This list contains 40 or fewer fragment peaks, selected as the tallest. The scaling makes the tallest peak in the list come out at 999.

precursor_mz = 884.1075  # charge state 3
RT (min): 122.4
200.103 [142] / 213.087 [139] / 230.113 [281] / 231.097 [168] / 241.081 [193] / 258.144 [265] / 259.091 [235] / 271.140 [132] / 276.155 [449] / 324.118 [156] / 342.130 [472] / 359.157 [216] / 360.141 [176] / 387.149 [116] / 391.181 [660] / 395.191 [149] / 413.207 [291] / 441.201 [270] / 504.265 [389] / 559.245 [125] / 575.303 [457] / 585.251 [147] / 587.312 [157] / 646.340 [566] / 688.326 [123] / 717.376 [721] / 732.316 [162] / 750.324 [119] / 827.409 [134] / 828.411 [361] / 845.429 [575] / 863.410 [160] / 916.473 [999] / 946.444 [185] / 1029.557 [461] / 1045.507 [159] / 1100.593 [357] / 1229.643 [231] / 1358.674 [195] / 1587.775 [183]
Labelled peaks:
276.155  y2 +EK
391.181  y3 +D
504.265  y4 +I
575.303  y5 +A
646.340  y6 +A
717.376  y7 +A
845.429  y8 +Q
916.473  y9 +A
1029.557  y10 +L
1100.593  y11 +A
1229.643  y12 +E
1358.674  y13 +E
1587.775  y15 +TQ
259.091  b2 +EE
360.141  b3 +T
750.324  b7
863.410  b8 +I
258.144  y2-H2O
828.411  y8-NH3
241.081  b2-H2O
342.130  b3-H2O
441.201  b4-H2O
585.251  b6-H2O
732.316  b7-H2O
946.444  b9-H2O
1045.507  b10-H2O
231.097  a2
200.103  int(AQ)
230.113  int(TQ)
271.140  int(AQA)
359.157  int(TQE)
387.149  int(QEE)
Peptide matches: {"EETVGSFITVTQEEALAQAAAIDEK": 0.99}
Formula: C114H184N28O44
Calculated monoisotopic mass: 2649.3021 Da
Mass error: -0.5 ppm
Intensity explained: 89%
Bonds covered: 17 of 24
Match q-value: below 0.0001
Protein match: Glutamyl-tRNA(Gln) amidotransferase subunit A (gatA, Q8DSG5)
Measured neutral mass: 2649.301 Da
Residues the ladder does not order: V4-F7, T9-V10, T11-Q12, E24-K25

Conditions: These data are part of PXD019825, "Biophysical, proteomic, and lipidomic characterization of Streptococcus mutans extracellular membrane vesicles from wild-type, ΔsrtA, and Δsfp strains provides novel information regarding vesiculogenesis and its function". In terms of species, the sample is from Streptococcus mutans serotype C. Sample details: material: cytoplasmic membrane; medium: Terleckyj defined medium; genotype: sfp deletion. Proteolytic enzyme: trypsin. What were the spectra measured on? Q Exactive HF.